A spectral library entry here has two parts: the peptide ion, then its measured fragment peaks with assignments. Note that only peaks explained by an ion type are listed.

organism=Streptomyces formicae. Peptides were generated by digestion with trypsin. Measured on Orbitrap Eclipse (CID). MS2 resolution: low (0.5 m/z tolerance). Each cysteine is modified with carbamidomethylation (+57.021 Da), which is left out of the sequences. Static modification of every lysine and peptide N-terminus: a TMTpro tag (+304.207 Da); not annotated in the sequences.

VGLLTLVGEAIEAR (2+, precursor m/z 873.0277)
404.22 <38> [b1], 559.27 <29> [y5]
574.39 <35> [b3], 687.35 <31> [b4]
745.27 <45> [y7], 788.40 <25> [b5]
844.41 <31> [y8], 863.98 <27> [parent-H2O^2]
1000.63 <30> [b7], 1058.53 <42> [y10]
1171.63 <36> [y11], 1186.62 <39> [b9]
1341.72 <100> [y13], 1342.69 <25> [y13 isotope]
1499.81 <32> [b12]
Reliability: secure, 99%

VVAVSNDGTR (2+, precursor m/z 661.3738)
333.18 <60> [y3], 376.28 <10> [a1]
404.34 <34> [b1], 503.40 <21> [b2]
574.46 <19> [b3], 631.41 <9> [y6-H2O]
649.29 <13> [y6], 652.56 <25> [parent-H2O^2]
673.49 <20> [b4], 760.46 <10> [b5]
819.44 <16> [y8], 918.49 <51> [y9]
989.59 <100> [b7]
Reliability: secure, 99%

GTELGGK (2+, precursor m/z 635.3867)
362.25 <13> [b1], 451.30 <18> [y1]
463.29 <19> [b2], 508.36 <19> [y2]
564.30 <7> [a3], 565.37 <77> [y3]
566.37 <8> [y3 isotope], 592.31 <49> [b3]
626.41 <100> [parent-H2O^2], 677.46 <6> [a4]
678.41 <44> [y4], 705.37 <56> [b4]
706.40 <8> [b4 isotope], 762.38 <19> [b5]
807.47 <20> [y5], 819.35 <11> [b6]
908.55 <19> [y6]
Reliability: secure, 99%

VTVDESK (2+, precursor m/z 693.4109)
376.26 <16> [a1], 404.29 <55> [b1]
451.34 <21> [y1], 505.33 <23> [b2]
538.38 <33> [y2], 586.40 <8> [b3-H2O]
604.38 <37> [b3], 667.33 <100> [y3]
668.23 <9> [y3 isotope], 684.46 <86> [parent-H2O^2]
719.41 <79> [b4], 720.26 <9> [b4 isotope]
782.48 <49> [y4], 848.40 <22> [b5]
881.50 <25> [y5], 918.51 <8> [b6-NH3]
935.49 <16> [b6], 982.56 <100> [y6]
983.53 <13> [y6 isotope]
Reliability: secure, 99%